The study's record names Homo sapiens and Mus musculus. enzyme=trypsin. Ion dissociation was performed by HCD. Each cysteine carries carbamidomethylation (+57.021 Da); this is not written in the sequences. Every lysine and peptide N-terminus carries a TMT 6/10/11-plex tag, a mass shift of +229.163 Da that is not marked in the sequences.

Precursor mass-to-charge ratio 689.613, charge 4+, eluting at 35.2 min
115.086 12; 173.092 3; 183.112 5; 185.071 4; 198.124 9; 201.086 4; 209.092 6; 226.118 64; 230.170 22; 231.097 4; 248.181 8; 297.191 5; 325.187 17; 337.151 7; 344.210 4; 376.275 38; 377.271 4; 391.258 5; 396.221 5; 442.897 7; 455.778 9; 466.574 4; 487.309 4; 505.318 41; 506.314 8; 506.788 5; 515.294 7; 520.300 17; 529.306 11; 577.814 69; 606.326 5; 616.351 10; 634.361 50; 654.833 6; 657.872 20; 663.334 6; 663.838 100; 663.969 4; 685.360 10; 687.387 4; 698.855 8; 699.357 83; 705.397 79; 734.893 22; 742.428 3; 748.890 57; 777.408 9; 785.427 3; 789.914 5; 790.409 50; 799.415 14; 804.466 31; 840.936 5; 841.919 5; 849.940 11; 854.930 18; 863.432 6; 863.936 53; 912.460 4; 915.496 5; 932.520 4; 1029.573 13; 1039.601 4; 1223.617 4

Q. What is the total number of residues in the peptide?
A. It has 19 residues.

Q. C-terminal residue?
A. Lysine [K].

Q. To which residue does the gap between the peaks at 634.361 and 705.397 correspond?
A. Spacing 71.036 -> alanine (A), residue mass 71.037.

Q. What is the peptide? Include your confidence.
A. KGHEEN(+0.98)GDAVTEPQVAEEK
Reliability: firm, 99%

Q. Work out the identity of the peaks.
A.
ion	m/z
internal AE-CO	173.09
internal PQ-CO	198.12
internal AE	201.09
internal PQ	226.12
whole tag	230.17
internal TE	231.10
internal PQV	325.19
y(1)	376.28
b(3) 2+	391.26
internal PQVA	396.22
b(8) 3+	442.90
b(4) 2+	455.78
b(9) 3+	466.57
y(2)-H2O	487.31
y(2)	505.32
y(7) 2+	515.29
b(5) 2+	520.30
b(6) 2+	577.81
b(7) 2+	606.33
y(3)-H2O	616.35
y(3)	634.36
b(8)-H2O 2+	654.83
b(8) 2+	663.84
precursor-NH3 4+	685.36
y(4)-H2O	687.39
b(9) 2+	699.36
y(4)	705.40
b(10) 2+	748.89
b(11)-H2O 2+	790.41
b(11) 2+	799.42
y(5)	804.47
b(12)-H2O 2+	854.93
b(12) 2+	863.94
b(13) 2+	912.46
y(6)-NH3	915.50
y(6)	932.52
y(7)	1029.57
b(5)	1039.60

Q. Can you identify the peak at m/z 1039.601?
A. m/z 1039.601 is assigned as b(5), that is, the first 5 residues (KGHEE), charge 1+.

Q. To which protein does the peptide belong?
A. ATP-binding cassette sub-family F member 2 (Abcf2, Q99LE6, Mus musculus), residues 25 to 43.

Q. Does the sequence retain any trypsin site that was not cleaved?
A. No cut occurred after K1, so the count is 1.

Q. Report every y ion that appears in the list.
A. y1, y2, y3, y4, y5, y6 and y7.